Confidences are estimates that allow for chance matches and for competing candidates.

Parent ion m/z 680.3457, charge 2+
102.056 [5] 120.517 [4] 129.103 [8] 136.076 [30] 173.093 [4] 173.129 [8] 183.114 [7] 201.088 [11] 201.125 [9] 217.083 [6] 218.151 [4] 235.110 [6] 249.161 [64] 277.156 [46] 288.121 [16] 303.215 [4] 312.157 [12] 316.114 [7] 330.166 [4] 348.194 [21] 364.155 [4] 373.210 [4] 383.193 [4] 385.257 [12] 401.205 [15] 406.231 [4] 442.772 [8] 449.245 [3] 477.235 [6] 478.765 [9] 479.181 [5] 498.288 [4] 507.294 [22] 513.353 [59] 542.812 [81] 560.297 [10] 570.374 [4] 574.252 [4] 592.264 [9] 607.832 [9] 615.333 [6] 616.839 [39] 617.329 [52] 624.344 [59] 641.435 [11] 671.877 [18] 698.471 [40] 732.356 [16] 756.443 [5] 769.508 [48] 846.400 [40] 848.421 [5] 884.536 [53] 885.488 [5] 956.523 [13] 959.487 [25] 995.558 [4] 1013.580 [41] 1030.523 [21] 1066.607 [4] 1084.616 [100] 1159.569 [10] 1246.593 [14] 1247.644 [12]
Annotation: immonium E = 102.056; y(1)-H2O+ = 129.103; a(2)+ = 173.129; b(2)-H2O+ = 183.114; b(2)+ = 201.125; y(2)+ = 218.151; int(SEA) = 288.121; b(3)-H2O+ = 312.157; b(3)+ = 330.166; a(4)+ = 373.210; b(4)-H2O+ = 383.193; b(4)+ = 401.205; y(4)+ = 406.231; y(6)+ = 617.329; y(7)+ = 732.356; y(8)+ = 846.400; y(9)+ = 959.487; y(10)+ = 1030.523; y(11)+ = 1159.569; y(12)+ = 1246.593
Call: ISEALNDPNSTAK [confident]
Modifications: none
Formula: C56H94N16O23
Calculated mass: 1358.6678 Da
Mass error: +6.7 ppm
Bond coverage: 9 of 12
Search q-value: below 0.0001
Order taken from the database: P8-N9, S10-T11, A12-K13

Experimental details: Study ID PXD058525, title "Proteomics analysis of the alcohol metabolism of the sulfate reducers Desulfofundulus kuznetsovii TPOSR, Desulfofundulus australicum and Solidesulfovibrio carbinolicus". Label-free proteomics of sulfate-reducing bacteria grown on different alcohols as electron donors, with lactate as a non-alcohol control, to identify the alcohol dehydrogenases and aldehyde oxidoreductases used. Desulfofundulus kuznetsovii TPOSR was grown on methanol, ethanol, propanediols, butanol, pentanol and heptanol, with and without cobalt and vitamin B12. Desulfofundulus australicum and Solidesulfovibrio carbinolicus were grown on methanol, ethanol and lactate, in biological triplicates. Conditions of this sample: material: cells; genotype: wild type; treatment: electron donor: ethanol; dose: 20 mM; medium: sulfate basal medium with cobalt and vitamin B12; time: mid-exponential phase. Proteolysis was carried out with trypsin. Which instrument and fragmentation? Orbitrap Exploris 480 and HCD.